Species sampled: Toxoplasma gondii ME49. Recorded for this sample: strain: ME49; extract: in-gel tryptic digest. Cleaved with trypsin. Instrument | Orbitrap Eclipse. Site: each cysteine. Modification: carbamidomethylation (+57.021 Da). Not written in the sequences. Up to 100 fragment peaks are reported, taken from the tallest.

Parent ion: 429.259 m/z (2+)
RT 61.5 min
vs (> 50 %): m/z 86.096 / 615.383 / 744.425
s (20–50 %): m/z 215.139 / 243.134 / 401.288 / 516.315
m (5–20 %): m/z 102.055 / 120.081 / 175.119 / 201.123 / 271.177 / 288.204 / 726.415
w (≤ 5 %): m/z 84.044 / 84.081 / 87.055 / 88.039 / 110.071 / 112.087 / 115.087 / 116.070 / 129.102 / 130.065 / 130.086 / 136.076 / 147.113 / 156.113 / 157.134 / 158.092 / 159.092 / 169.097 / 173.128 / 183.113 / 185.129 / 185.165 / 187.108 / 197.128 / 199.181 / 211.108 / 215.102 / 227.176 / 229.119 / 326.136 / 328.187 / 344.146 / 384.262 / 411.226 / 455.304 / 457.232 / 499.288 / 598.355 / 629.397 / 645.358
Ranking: {"IEVDILR": "firm, 99%"}
Modified residues: none
Backbone bonds with an ion: 6 of 6
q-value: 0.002
Measured neutral mass: 856.503 Da
Matched peaks: 84.044 [imm(E-H2O)]; 86.096 [imm(L/I)]; 88.039 [imm(D)]; 102.055 [imm(E)]; 112.087 [imm(R-NH3)]; 158.092 [y1-NH3]; 175.119 [y1]; 187.108 [int(VD-CO)]; 199.181 [int(IL-CO)]; 201.123 [int(EV-CO)]; 211.108 [int(EV-H2O)]; 215.102 [int(VD)]; 215.139 [a2]; 227.176 [int(IL)]; 229.119 [int(EV)]; 243.134 [b2]; 271.177 [y2-NH3]; 288.204 [y2]; 326.136 [int(EVD-H2O)]; 328.187 [int(VDI)]; 344.146 [int(EVD)]; 384.262 [y3-NH3]; 401.288 [y3]; 457.232 [b4]; 499.288 [y4-NH3]; 516.315 [y4]; 598.355 [y5-NH3]; 615.383 [y5]; 726.415 [y6-H2O]; 744.425 [y6]